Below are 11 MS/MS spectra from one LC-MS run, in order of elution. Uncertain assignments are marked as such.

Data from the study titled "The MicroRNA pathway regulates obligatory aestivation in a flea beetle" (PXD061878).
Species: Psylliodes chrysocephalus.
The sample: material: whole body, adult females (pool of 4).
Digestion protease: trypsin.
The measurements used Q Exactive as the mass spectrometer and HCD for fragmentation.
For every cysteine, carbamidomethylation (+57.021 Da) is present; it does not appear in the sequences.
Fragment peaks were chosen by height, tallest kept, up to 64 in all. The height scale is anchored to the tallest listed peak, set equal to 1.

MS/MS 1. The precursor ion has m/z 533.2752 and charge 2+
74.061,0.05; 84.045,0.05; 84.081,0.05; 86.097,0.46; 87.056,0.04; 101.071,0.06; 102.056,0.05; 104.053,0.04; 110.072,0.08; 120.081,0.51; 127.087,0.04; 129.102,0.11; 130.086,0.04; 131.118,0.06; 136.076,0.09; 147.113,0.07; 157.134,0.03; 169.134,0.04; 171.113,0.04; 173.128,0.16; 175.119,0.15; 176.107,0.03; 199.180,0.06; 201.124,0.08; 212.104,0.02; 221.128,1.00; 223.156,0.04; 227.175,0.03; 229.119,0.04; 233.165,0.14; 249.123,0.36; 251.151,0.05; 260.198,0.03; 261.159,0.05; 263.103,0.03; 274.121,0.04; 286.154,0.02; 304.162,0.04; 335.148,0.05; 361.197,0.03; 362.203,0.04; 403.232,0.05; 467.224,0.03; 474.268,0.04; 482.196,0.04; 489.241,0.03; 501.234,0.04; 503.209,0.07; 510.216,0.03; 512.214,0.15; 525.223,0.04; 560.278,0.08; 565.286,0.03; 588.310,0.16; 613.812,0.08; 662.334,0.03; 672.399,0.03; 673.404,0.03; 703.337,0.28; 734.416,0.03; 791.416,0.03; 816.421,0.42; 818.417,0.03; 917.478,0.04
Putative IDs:
- TFLDNAVER isolated at M+1 (99%)
Calculated monoisotopic mass: 1063.5298 Da
Intensity explained: 66%
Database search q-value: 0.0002
Peak labels: 175.119 = y1 | 304.162 = y2 | 403.232 = y3 | 474.268 = y4 | 588.310 = y5 | 703.337 = y6 | 816.421 = y7 | 249.123 = b2 | 362.203 = b3 | 286.154 = y2-H2O | 74.061 = a1 | 221.128 = a2 | 171.113 = int. AV | 201.124 = int. LD-CO | 229.119 = int. LD | 233.165 = int. FL-CO | 261.159 = int. FL | 84.045 = imm E-H2O | 86.097 = imm L/I | 87.056 = imm N | 102.056 = imm E | 120.081 = imm F

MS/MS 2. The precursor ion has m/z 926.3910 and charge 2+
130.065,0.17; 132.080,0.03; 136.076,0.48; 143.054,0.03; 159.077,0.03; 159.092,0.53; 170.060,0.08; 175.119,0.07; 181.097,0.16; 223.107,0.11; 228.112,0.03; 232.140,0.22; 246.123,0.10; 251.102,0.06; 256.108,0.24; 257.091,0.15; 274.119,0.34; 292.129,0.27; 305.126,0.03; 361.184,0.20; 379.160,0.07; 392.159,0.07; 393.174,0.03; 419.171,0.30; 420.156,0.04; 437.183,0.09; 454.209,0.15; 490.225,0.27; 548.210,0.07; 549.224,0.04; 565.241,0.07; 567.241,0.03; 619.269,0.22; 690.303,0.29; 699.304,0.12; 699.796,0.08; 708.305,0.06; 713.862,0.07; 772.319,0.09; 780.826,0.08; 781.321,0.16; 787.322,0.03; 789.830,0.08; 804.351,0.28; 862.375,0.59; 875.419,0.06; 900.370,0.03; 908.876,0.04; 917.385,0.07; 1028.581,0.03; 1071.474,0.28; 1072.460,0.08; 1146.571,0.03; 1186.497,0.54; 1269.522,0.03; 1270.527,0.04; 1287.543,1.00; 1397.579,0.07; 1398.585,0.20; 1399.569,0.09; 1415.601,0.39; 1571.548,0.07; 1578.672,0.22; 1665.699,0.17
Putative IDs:
- WSYQTDN(-17.03)GINAEEEGR (70%)
- anything else (30%)
Peak labels: 175.119 = y1 | 232.140 = y2 | 361.184 = y3 | 490.225 = y4 | 619.269 = y5 | 690.303 = y6 | 804.351 = y7 | 1071.474 = y10 | 1186.497 = y11 | 1287.543 = y12 | 1415.601 = y13 | 708.305 = y13²⁺ | 1578.672 = y14 | 789.830 = y14²⁺ | 1665.699 = y15 | 274.119 = b2 | 437.183 = b3 | 565.241 = b4 | 781.321 = b6 | 787.322 = y7-NH3 | 1270.527 = y12-NH3 | 1398.585 = y13-NH3 | 699.304 = y13-H2O²⁺ | 699.796 = y13-NH3²⁺ | 780.826 = y14-H2O²⁺ | 256.108 = b2-H2O | 419.171 = b3-H2O | 548.210 = b4-NH3 | 246.123 = a2 | 917.385 = p-H2O²⁺ | 223.107 = int. SY-CO | 251.102 = int. SY | 292.129 = int. YQ | 379.160 = int. SYQ | 393.174 = int. YQT | 136.076 = imm Y | 159.092 = imm W

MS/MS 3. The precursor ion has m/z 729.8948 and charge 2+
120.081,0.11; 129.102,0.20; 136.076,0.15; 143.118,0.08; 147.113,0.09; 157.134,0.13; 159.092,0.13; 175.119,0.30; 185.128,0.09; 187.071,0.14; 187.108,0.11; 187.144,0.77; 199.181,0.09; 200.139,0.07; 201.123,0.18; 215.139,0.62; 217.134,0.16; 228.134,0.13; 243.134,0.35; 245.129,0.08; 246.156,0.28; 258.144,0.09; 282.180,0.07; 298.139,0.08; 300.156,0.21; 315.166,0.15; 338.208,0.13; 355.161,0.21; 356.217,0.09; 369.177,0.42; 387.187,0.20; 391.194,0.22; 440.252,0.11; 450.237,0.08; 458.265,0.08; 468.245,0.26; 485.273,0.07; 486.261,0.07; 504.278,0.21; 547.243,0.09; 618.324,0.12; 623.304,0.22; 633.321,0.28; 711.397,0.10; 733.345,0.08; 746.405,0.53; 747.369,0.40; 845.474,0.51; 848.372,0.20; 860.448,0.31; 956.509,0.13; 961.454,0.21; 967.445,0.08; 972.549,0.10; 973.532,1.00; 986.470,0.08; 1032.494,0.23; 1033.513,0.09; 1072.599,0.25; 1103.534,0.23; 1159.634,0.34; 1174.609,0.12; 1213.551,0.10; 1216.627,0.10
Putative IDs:
- ADLSVQVIQ(+0.98)LSER (99%)
Calculated monoisotopic mass: 1457.7726 Da
Intensity explained: 41%
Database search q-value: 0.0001
Peak labels: 175.119 = y1 | 391.194 = y3 | 504.278 = y4 | 633.321 = y5 | 746.405 = y6 | 845.474 = y7 | 973.532 = y8 | 1072.599 = y9 | 1159.634 = y10 | 187.071 = b2 | 300.156 = b3 | 387.187 = b4 | 486.261 = b5 | 956.509 = y8-NH3 | 369.177 = b4-H2O | 468.245 = b5-H2O | 315.166 = int. SVQ | 356.217 = int. IQ(+0.98)L

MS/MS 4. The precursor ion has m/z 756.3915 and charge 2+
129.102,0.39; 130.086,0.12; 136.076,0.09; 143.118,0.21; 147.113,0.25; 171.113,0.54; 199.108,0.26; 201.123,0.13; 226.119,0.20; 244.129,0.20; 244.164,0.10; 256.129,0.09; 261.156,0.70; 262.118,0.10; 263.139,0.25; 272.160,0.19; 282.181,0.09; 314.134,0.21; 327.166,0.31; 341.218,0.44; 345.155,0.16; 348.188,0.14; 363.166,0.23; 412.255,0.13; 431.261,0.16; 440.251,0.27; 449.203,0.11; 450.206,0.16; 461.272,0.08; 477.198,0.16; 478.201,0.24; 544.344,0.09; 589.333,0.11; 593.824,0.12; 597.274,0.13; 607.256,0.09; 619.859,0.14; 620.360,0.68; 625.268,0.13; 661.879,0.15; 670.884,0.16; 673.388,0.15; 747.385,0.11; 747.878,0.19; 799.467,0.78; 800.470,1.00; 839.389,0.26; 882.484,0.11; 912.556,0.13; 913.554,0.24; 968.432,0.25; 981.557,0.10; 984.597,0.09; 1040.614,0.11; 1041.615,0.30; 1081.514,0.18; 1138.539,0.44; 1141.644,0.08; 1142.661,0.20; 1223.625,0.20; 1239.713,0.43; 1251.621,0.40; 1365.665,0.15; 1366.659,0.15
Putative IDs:
- EVD(-18.01)RLEDELGINK (65%)
- E(-18.01)VDRLEDELGINK (10%)
- EVDRLED(-18.01)ELGINK (10%)
- anything else (15%)
Peak labels (top candidate): 147.113 = y1 | 261.156 = y2 | 431.261 = y4 | 544.344 = y5 | 673.388 = y6 | 593.824 = y10²⁺ | 839.389 = b7 | 968.432 = b8 | 1081.514 = b9 | 1138.539 = b10 | 1251.621 = b11 | 1365.665 = b12 | 129.102 = y1-H2O | 130.086 = y1-NH3 | 244.129 = y2-NH3 | 201.123 = a2 | 1223.625 = a11 | 747.385 = p-H2O²⁺ | 747.878 = p-NH3²⁺ | 1366.659 = b12+i

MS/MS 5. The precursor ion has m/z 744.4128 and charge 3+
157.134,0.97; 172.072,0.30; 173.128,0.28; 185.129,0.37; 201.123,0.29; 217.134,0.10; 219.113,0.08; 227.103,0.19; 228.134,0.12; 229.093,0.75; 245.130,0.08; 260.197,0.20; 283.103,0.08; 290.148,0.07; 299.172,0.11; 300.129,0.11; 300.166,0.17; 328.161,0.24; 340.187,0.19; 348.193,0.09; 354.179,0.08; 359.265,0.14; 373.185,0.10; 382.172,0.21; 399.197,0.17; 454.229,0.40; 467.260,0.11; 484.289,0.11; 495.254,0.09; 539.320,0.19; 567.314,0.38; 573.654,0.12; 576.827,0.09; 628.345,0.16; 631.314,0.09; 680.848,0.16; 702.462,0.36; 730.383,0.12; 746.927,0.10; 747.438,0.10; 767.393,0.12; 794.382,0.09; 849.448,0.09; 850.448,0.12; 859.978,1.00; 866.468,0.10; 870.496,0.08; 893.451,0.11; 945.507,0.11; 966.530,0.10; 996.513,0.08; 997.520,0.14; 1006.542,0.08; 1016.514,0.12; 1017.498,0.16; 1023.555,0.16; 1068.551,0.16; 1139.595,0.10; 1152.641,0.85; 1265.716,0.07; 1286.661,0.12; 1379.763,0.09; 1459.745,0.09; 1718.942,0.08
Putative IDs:
- AINGGVPELNIPTHDPFVVIK isolated at M+1 (99%)
Calculated monoisotopic mass: 2229.2158 Da
Intensity explained: 55%
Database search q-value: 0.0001
Peak labels: 260.197 = y2 | 359.265 = y3 | 702.462 = y6 | 1152.641 = y10 | 576.827 = y10²⁺ | 1265.716 = y11 | 1379.763 = y12 | 746.927 = y13²⁺ | 1718.942 = y15 | 859.978 = y15²⁺ | 966.530 = y18²⁺ | 1023.555 = y19²⁺ | 185.129 = b2 | 299.172 = b3 | 495.254 = b6-NH3 | 157.134 = a2 | 229.093 = int. NGG | 328.161 = int. NGGV | 340.187 = int. PEL | 454.229 = int. PELN | 567.314 = int. PELNI

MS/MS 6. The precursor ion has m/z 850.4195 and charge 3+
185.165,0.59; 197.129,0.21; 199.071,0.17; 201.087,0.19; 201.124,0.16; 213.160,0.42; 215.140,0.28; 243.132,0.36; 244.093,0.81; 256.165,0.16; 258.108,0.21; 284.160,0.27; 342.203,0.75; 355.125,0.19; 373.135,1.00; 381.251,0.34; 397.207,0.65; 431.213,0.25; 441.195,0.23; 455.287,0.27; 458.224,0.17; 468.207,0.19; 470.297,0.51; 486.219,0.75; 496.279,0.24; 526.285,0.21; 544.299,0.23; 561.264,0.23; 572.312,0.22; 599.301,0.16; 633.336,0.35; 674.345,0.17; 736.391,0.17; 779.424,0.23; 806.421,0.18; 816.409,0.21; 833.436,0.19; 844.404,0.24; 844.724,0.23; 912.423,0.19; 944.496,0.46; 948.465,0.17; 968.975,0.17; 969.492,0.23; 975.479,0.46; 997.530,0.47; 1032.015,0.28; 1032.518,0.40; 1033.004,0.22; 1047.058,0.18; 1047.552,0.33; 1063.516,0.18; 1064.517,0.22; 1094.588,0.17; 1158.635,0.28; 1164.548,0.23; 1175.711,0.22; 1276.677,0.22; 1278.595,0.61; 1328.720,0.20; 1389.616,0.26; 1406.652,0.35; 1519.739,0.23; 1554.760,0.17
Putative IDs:
- DGAELISTLELQNTDDSIHVSYK isolated at M+1 (99%)
Calculated monoisotopic mass: 2547.2340 Da
Intensity explained: 51%
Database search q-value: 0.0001
Peak labels: 397.207 = y3 | 496.279 = y4 | 633.336 = y5 | 948.465 = y8 | 1063.516 = y9 | 1164.548 = y10 | 1278.595 = y11 | 1406.652 = y12 | 1519.739 = y13 | 975.479 = y17²⁺ | 1032.015 = y18²⁺ | 244.093 = b3 | 373.135 = b4 | 486.219 = b5 | 599.301 = b6 | 1389.616 = y12-NH3 | 355.125 = b4-H2O | 468.207 = b5-H2O | 458.224 = a5 | 844.404 = p-NH3³⁺ | 197.129 = int. TL-H2O | 201.087 = int. AE | 201.124 = int. IS | 215.140 = int. TL | 243.132 = int. EL | 258.108 = int. GAE | 431.213 = int. STLE | 1032.518 = y18²⁺+i | 1064.517 = y9+i

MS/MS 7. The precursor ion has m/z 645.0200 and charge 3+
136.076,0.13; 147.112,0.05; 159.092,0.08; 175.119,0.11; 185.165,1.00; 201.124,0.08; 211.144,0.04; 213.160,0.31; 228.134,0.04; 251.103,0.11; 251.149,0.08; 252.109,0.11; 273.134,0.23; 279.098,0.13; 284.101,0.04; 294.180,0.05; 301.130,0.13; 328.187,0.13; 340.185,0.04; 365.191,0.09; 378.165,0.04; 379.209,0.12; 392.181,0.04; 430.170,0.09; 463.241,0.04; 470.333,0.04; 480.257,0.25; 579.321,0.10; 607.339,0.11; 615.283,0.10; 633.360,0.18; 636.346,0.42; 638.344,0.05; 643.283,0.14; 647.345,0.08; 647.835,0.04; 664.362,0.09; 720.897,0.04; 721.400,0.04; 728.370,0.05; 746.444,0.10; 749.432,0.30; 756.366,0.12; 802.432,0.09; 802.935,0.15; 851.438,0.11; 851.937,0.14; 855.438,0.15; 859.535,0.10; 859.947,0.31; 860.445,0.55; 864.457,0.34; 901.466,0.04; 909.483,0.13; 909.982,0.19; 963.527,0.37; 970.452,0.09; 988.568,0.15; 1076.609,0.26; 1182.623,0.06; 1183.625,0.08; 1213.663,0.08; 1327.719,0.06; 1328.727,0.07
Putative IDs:
- IVDYLNHLVDLGVTGFR isolated at M+2 (99%)
Calculated monoisotopic mass: 1930.0312 Da
Intensity explained: 78%
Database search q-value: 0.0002
Peak labels: 175.119 = y1 | 379.209 = y3 | 480.257 = y4 | 579.321 = y5 | 636.346 = y6 | 749.432 = y7 | 864.457 = y8 | 963.527 = y9 | 1076.609 = y10 | 1213.663 = y11 | 607.339 = y11²⁺ | 1327.719 = y12 | 664.362 = y12²⁺ | 720.897 = y13²⁺ | 802.432 = y14²⁺ | 859.947 = y15²⁺ | 909.483 = y16²⁺ | 213.160 = b2 | 328.187 = b3 | 855.438 = b7 | 1182.623 = b10 | 851.438 = y15-NH3²⁺ | 185.165 = a2 | 638.344 = p-H2O³⁺ | 201.124 = int. VT | 228.134 = int. LN | 251.103 = int. DY-CO | 251.149 = int. HL | 252.109 = int. NH | 279.098 = int. DY | 365.191 = int. LNH | 378.165 = int. VDY | 392.181 = int. DYL | 136.076 = imm Y | 721.400 = y13²⁺+i | 802.935 = y14²⁺+i | 851.937 = y15-NH3²⁺+i | 860.445 = y15²⁺+i | 909.982 = y16²⁺+i | 1183.625 = b10+i | 1328.727 = y12+i

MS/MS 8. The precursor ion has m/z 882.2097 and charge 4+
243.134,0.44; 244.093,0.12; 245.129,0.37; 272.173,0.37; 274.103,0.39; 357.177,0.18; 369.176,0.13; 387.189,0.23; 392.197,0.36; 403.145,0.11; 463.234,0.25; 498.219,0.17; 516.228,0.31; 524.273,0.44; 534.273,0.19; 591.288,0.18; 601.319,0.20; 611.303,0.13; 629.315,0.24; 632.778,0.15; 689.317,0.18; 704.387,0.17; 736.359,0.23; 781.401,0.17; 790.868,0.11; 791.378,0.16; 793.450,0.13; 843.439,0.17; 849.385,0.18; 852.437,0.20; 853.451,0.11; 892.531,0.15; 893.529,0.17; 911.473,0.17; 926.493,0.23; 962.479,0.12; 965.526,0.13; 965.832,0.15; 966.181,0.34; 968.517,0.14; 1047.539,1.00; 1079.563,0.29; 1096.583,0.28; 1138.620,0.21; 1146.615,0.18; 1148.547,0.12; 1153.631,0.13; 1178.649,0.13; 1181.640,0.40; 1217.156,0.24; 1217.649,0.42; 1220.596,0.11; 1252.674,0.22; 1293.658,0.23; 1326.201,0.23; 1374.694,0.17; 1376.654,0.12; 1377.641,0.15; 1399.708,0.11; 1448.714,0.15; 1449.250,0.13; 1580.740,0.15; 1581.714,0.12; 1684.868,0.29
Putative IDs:
- LESGELPFFAAGISAVIHPVNPMVPTIHFNYR isolated at M+2 (99%)
Calculated monoisotopic mass: 3522.8122 Da
Intensity explained: 58%
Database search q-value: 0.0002
Peak labels: 736.359 = y5 | 1047.539 = y8 | 524.273 = y8²⁺ | 1146.615 = y9 | 1374.694 = y11 | 1684.868 = y14 | 911.473 = y15²⁺ | 1096.583 = y19²⁺ | 1181.640 = y21²⁺ | 1217.156 = y22²⁺ | 1252.674 = y23²⁺ | 1326.201 = y24²⁺ | 1399.708 = y25²⁺ | 965.832 = y26³⁺ | 243.134 = b2 | 387.189 = b4 | 516.228 = b5 | 629.315 = b6 | 369.176 = b4-H2O | 498.219 = b5-H2O | 611.303 = b6-H2O | 601.319 = a6 | 245.129 = int. PF | 274.103 = int. ESG | 392.197 = int. PFF | 403.145 = int. ESGE | 463.234 = int. PFFA | 534.273 = int. PFFAA | 1217.649 = y22²⁺+i

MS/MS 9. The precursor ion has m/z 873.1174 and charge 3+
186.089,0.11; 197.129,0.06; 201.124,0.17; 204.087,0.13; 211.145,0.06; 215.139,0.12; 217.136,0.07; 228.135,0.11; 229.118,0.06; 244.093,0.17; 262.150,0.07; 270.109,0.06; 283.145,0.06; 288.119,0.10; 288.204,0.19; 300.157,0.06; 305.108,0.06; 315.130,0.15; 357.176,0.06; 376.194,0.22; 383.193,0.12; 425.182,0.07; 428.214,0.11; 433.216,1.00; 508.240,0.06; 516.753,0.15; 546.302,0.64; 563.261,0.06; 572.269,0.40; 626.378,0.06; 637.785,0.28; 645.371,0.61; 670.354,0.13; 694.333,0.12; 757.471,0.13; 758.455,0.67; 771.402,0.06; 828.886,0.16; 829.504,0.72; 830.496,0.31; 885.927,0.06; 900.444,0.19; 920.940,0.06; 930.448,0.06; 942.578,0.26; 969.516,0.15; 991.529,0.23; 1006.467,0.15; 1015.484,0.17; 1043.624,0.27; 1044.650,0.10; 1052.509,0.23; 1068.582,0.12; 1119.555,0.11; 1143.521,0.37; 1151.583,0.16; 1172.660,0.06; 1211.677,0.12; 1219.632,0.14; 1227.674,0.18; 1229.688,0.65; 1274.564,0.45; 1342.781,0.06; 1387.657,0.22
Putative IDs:
- VADRDLTEDQMIGETLALVLGNSR isolated at M+1 (99%)
Calculated monoisotopic mass: 2615.3225 Da
Intensity explained: 64%
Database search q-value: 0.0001
Peak labels: 262.150 = y2 | 376.194 = y3 | 433.216 = y4 | 546.302 = y5 | 645.371 = y6 | 758.455 = y7 | 942.578 = y9 | 1043.624 = y10 | 1172.660 = y11 | 1229.688 = y12 | 1342.781 = y13 | 670.354 = b6 | 771.402 = b7 | 900.444 = b8 | 508.240 = b9²⁺ | 1143.521 = b10 | 572.269 = b10²⁺ | 1274.564 = b11 | 637.785 = b11²⁺ | 1387.657 = b12 | 694.333 = b12²⁺ | 1211.677 = y12-H2O | 563.261 = b10-H2O²⁺ | 828.886 = b15-H2O²⁺ | 920.940 = b17-H2O²⁺ | 197.129 = int. LT-H2O | 201.124 = int. DL-CO | 215.139 = int. LT | 229.118 = int. DL | 244.093 = int. DQ | 270.109 = int. GET-H2O | 288.119 = int. GET | 300.157 = int. IGE

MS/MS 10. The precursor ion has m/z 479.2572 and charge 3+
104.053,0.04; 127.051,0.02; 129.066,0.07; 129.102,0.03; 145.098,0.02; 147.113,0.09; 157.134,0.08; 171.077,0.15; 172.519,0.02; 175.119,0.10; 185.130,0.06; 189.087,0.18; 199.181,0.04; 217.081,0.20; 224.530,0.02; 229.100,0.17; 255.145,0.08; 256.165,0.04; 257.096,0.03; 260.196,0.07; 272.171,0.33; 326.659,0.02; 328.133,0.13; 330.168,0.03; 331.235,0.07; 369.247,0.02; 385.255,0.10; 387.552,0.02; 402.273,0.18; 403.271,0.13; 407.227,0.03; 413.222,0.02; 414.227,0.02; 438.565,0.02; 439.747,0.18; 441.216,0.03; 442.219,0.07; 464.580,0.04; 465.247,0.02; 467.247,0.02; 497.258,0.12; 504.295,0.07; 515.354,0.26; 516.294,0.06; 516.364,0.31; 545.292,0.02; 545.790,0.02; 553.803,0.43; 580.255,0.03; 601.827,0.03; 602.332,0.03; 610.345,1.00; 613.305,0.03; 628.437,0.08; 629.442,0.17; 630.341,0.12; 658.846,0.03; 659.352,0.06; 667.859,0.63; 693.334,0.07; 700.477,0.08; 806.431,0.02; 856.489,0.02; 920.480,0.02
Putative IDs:
- TDLLDILNMIPR + a sodium ion in place of a proton (+21.982 Da) (site open) (90%)
Peak labels: 175.119 = y1 | 272.171 = y2 | 385.255 = y3 | 516.294 = y4 | 630.341 = y5 | 497.258 = y8²⁺ | 553.803 = y9²⁺ | 610.345 = y10²⁺ | 667.859 = y11²⁺ | 217.081 = b2 | 330.168 = b3 | 580.255 = b5 | 693.334 = b6 | 806.431 = b7 | 920.480 = b8 | 255.145 = y2-NH3 | 613.305 = y5-NH3 | 545.292 = y9-NH3²⁺ | 601.827 = y10-NH3²⁺ | 658.846 = y11-H2O²⁺ | 659.352 = y11-NH3²⁺ | 189.087 = a2 | 104.053 = imm M | 545.790 = y9-NH3²⁺+i | 602.332 = y10-NH3²⁺+i

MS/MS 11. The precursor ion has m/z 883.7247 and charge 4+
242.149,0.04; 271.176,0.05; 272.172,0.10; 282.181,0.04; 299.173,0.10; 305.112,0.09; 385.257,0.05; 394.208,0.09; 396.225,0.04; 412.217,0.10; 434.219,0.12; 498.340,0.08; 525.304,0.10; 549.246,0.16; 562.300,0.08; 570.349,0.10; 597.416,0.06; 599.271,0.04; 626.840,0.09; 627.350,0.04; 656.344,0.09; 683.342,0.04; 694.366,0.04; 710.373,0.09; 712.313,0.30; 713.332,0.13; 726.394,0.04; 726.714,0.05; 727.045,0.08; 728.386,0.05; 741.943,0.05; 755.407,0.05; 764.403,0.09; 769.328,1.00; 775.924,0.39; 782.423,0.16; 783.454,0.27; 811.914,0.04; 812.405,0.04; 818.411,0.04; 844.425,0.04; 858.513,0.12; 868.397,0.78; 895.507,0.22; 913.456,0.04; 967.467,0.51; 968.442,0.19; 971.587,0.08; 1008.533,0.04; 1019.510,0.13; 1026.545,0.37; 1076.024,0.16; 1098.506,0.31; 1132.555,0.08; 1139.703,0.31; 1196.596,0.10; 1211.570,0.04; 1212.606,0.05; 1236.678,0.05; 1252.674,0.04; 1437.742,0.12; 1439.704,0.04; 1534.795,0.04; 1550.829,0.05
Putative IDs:
- LPN(+0.98)GSELPPLFNFTEHELNIQPALNFVLLPR isolated at M+1 (85%)
- anything else (15%)
Calculated monoisotopic mass: 3529.8609 Da
Intensity explained: 15%
Peak labels: 272.172 = y2 | 385.257 = y3 | 498.340 = y4 | 597.416 = y5 | 858.513 = y7 | 971.587 = y8 | 1139.703 = y10 | 570.349 = y10²⁺ | 599.271 = b6 | 1076.024 = b19²⁺ | 1132.555 = b20²⁺ | 1196.596 = b21²⁺